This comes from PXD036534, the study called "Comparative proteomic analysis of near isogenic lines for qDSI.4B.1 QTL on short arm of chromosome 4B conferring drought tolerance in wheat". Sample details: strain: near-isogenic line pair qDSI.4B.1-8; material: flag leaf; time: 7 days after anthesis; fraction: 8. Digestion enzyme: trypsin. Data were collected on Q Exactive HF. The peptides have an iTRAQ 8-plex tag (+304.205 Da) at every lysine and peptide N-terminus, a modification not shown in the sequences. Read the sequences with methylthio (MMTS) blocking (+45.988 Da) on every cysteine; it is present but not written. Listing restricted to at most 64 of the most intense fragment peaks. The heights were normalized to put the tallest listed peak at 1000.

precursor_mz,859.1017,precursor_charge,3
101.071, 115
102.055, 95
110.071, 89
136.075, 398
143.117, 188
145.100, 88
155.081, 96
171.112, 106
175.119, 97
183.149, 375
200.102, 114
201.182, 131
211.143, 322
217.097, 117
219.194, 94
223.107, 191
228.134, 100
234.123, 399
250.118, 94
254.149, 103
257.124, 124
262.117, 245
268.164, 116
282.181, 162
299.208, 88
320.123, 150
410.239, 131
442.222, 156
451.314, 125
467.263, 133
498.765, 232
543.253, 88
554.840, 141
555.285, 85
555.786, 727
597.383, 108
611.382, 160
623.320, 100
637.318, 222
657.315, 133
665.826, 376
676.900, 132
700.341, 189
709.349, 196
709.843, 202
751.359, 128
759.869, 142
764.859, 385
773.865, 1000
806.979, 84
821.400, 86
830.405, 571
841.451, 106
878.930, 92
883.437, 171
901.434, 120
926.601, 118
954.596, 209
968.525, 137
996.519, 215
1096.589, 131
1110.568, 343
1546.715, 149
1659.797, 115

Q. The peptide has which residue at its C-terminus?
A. G (glycine).

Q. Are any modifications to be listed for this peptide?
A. No, none.

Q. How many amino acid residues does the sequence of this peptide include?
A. A total of 21 residues.

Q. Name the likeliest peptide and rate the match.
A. RATCTINYGSELPLAQGINFG
Probability correct: 99%
Alternatives: -

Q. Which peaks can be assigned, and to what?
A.
223.11  y2 +FG
883.44  b5
442.22  b5^2+
996.52  b6 +I
498.77  b6^2+
1110.57  b7 +N
555.79  b7^2+
637.32  b8^2+ +Y
665.83  b9^2+ +G
709.35  b10^2+ +S
1546.72  b11 +E
773.87  b11^2+
1659.80  b12 +L
830.41  b12^2+
878.93  b13^2+ +P
320.12  y3-NH3
657.32  b9-NH3^2+
700.34  b10-H2O^2+
764.86  b11-H2O^2+
821.40  b12-H2O^2+
968.53  a6
143.12  int(GI-CO)
171.11  int(GI)
183.15  int(LP-CO)
200.10  int(AQ)
211.14  int(LP)
228.13  int(IN)
234.12  int(NF-CO)
257.12  int(AQG)
262.12  int(NF)
282.18  int(PLA)
410.24  int(PLAQ)
101.07  immonium Q
102.06  immonium E
136.08  immonium Y